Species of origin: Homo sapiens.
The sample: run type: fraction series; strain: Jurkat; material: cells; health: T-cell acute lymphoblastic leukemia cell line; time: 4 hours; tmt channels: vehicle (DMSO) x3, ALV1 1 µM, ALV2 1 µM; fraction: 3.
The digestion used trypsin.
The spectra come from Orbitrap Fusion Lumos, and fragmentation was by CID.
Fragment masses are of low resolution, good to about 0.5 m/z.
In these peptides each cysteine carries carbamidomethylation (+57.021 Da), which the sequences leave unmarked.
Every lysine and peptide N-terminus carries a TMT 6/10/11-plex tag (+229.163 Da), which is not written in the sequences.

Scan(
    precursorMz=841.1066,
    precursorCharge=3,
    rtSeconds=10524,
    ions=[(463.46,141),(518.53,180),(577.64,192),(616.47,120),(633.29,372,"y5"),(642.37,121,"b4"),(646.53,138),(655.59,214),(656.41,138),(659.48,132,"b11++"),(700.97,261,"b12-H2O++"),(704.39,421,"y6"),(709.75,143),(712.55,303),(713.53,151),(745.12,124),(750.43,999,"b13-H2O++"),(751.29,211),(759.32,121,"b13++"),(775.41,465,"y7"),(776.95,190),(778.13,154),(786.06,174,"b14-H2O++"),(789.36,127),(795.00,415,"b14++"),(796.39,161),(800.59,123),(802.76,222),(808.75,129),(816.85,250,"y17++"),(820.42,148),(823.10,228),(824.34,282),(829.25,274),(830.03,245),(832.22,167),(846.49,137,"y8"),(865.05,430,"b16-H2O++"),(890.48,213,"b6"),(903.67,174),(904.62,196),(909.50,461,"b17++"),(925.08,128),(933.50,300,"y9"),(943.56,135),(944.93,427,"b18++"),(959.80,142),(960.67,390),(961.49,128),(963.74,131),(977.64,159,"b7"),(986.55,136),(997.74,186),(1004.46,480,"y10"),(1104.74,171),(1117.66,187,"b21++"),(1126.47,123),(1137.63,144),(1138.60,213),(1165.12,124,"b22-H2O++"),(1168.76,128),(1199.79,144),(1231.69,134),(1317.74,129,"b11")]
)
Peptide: VLSLTM(+15.99)SPDGATVASAAADETLR 0.99
Modified residues: oxidation on M6; Theoretical neutral mass: 2520.2944 Da; Matched intensity: 48%; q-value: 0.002; Protein's organism: Homo sapiens